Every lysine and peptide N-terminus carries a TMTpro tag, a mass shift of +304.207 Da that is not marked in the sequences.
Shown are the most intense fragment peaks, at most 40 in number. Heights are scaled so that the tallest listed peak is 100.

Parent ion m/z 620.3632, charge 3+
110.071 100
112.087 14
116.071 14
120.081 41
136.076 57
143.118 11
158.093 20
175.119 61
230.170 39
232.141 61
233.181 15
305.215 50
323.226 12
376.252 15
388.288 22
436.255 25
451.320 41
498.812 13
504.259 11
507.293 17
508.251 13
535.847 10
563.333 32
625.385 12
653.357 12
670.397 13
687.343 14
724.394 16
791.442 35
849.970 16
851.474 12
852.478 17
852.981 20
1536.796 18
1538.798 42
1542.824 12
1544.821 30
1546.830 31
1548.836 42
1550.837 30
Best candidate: MAKEGLLFEGR (prob. 0.99)
Molecular formula: C71[13C]14H141N17[15N]4O22S
Theoretical neutral mass: 1858.0632 Da
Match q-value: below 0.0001
Stretches of unproven order: K3-E4, F8-E9
Peak identities: 112.09 [imm R-NH3]; 120.08 [imm F]; 158.09 [y1-NH3]; 175.12 [y1]; 232.14 [y2]; 305.22 [whole tag]; 436.26 [b1]; 507.29 [b2]; 508.25 [y4]; 563.33 [b5++]; 791.44 [y7]

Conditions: The material is from Homo sapiens. Sample details: strain: LNCaP; material: nuclear lysate. The protease used was trypsin. Fragmentation: HCD; instrument: Orbitrap Exploris 480.